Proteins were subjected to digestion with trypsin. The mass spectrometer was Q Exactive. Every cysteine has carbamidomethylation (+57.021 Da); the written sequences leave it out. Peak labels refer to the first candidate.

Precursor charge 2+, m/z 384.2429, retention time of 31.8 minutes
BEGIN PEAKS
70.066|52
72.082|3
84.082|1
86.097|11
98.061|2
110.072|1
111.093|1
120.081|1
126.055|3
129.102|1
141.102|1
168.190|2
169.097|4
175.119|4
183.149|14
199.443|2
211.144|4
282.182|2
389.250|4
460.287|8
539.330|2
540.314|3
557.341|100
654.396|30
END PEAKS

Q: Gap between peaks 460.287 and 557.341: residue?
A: Gap 97.054: proline (P), residue mass 97.053.

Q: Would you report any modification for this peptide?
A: No, none.

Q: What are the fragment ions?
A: {"175.119": "y1 +R", "389.250": "y3 +LT", "460.287": "y4 +A", "557.341": "y5 +P", "654.396": "y6 +P", "211.144": "b2 +LP", "539.330": "y5-H2O", "540.314": "y5-NH3", "183.149": "a2", "141.102": "internal PA-CO", "169.097": "internal PA", "282.182": "internal PAL", "70.066": "P immonium", "86.097": "L/I immonium"}

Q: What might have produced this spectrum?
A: {"LPPALTR": 0.99}

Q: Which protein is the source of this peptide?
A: Leucine-rich repeat domain-containing protein (FUT82_03380, A0A0B7GWD2, Treponema phagedenis), residues 89 to 95 (shared; other genes: 1).

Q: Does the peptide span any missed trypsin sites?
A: It has none.

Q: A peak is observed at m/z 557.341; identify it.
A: The ion y5 gives the peak at m/z 557.341; it corresponds to the last 5 residues (PALTR), charge 1+.